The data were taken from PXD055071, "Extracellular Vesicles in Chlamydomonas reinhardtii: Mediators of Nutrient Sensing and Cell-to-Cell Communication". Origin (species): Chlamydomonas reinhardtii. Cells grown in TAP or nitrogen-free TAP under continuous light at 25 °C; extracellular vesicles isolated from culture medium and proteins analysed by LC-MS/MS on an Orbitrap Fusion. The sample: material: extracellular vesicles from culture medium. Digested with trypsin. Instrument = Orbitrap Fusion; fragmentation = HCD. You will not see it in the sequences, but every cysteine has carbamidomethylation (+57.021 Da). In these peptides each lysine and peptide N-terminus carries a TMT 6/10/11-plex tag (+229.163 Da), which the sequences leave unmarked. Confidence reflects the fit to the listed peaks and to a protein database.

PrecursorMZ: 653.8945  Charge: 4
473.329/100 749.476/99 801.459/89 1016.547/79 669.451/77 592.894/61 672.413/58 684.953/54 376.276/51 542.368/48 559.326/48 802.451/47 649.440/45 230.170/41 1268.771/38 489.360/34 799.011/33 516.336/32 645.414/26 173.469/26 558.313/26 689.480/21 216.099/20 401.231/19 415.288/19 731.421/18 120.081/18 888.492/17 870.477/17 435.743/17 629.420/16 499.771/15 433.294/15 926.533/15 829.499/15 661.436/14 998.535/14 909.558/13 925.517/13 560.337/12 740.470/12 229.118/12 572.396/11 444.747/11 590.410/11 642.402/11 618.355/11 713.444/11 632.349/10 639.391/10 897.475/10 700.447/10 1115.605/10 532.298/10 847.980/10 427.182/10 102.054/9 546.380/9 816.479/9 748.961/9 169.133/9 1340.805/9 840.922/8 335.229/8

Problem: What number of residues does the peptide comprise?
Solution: The peptide is 18 residues long.

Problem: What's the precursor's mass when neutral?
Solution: Computed: 2611.549 Da. Method: (m/z − 1.00728) × 4.

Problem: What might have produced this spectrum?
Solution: TLDLESQVEALTGKPVPK
Est. probability: 99%

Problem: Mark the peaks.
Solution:
ion	m/z
immonium E	102.054
internal-SQ	216.099
internal-LD	229.118
whole tag	230.170
y4++	335.229
y1+	376.276
internal-GK	415.288
y8+++	433.294
y2+	473.329
internal-TGK	516.336
y6++	542.368
b3+	559.326
y3+	572.396
y7++	592.894
internal-LTGK	629.420
y8++	649.440
y4+	669.451
b4+	672.413
y9++	684.953
y10-H2O++	740.470
y10++	749.476
y11++	799.011
b5+	801.459
b6-H2O+	870.477
b6+	888.492
b7-H2O+	998.535
b7+	1016.547
b8+	1115.605

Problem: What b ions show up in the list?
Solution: b3, b4, b5, b6, b7 and b8.

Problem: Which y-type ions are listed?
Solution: y1, y2, y3, y4, y6, y7, y8, y9, y10 and y11.